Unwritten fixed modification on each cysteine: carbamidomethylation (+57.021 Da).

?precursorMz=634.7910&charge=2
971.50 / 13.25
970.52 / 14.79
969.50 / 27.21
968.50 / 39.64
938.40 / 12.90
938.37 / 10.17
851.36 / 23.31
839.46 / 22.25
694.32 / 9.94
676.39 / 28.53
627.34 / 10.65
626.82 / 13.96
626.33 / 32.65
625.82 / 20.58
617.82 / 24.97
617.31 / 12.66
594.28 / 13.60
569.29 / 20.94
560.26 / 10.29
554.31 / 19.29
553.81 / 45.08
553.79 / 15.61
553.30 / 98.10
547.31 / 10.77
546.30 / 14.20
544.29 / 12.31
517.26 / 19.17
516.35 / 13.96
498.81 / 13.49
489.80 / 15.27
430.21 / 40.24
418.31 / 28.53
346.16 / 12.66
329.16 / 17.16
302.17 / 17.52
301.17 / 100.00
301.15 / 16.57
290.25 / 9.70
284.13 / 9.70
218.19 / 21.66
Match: YHEYEESIAK (confident)
Modified residues: none; Precursor mass error: -3.7 ppm; Share of listed intensity explained: 53%; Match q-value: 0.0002; Source protein: Farnesyl pyrophosphate synthase (ERG20, P08524); Protein positions: 311-320; Precursor neutral mass: 1267.567 Da; Cleavage: one end was not made by the enzyme; Stretches of unproven order: A9-K10
Fragment ions:
- 218.19: y2
- 301.17: b2
- 418.31: y4
- 430.21: b3
- 547.31: y5
- 553.30: y9^2+
- 625.82: parent-H2O^2+
- 676.39: y6
- 694.32: a5
- 839.46: y7
- 851.36: b6
- 938.40: b7
- 968.50: y8
- 969.50: y8 iso1

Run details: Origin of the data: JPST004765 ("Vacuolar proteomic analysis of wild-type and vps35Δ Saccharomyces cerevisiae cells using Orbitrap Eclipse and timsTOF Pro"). Derived from Saccharomyces cerevisiae. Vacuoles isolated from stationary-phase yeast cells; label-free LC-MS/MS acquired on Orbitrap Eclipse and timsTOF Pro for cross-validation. Proteins were cut into peptides with trypsin. Low-resolution MS/MS; allow 0.5 m/z on fragment masses.